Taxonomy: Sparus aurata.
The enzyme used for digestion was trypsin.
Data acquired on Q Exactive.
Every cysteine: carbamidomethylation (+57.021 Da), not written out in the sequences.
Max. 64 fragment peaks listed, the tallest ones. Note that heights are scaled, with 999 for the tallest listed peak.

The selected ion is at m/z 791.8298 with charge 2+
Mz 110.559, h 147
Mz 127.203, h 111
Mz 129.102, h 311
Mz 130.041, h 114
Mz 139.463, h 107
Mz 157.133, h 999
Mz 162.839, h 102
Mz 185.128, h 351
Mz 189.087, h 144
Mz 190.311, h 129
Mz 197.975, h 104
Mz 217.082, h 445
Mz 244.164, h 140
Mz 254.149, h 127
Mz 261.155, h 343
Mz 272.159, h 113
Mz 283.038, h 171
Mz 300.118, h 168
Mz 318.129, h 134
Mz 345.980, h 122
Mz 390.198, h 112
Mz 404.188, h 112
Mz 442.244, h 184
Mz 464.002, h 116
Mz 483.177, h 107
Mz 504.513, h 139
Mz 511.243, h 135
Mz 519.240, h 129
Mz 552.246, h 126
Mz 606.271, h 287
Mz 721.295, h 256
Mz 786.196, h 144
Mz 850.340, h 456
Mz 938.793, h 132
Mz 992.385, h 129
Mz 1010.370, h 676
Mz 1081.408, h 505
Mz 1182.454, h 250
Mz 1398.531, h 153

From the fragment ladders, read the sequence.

Precursor m/z 791.8298, charge 2+, neutral mass 1581.645 Da.

Starting from water plus a proton (19.018), the y series reads from the C-terminus:
y2 261.155: +242.137 = maybe E + L/I, or K + N; order not shown
y3 390.198: +129.043 = E
y4 519.240: +129.042 = E
y5 606.271: +87.031 = S
y6 721.295: +115.024 = D
y7 850.340: +129.045 = E
y8 1010.370: +160.030 = C(+57.02)
y9 1081.408: +71.038 = A
y10 1182.454: +101.046 = T
y12 1398.531: +216.077 = maybe D + T, or E + S; order not shown
Final y -> MH+: 184.12 = maybe A + L/I; order not shown

Here is the b series, read from the N-terminus and starting from a proton (1.007):
b2 185.128: +184.121 = maybe A + L/I; order not shown
b3 272.159: +87.031 = S

Given the precursor mass, the b ion at 272.159 and the y ion at 1182.454 break bonds that are 129.05 apart: E

That gives <184.121>SETACEDSEE<242.137>; these steps do not settle the rest.

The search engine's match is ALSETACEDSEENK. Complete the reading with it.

184.121 Da is AL, whose residues add up to 184.121.
242.137 Da is NK, whose residues add up to 242.138.
Calculated mass 1581.646 Da; observed 1581.645 Da.

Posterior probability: 99%
Ions assigned:
261.16: y2
390.20: y3
519.24: y4
606.27: y5
721.30: y6
850.34: y7
1010.37: y8
1081.41: y9
1182.45: y10
1398.53: y12
185.13: b2
272.16: b3
129.10: y1-H2O
254.15: b3-H2O
157.13: a2
244.16: a3
189.09: internal SE-CO
217.08: internal SE
300.12: internal SET-H2O
318.13: internal SET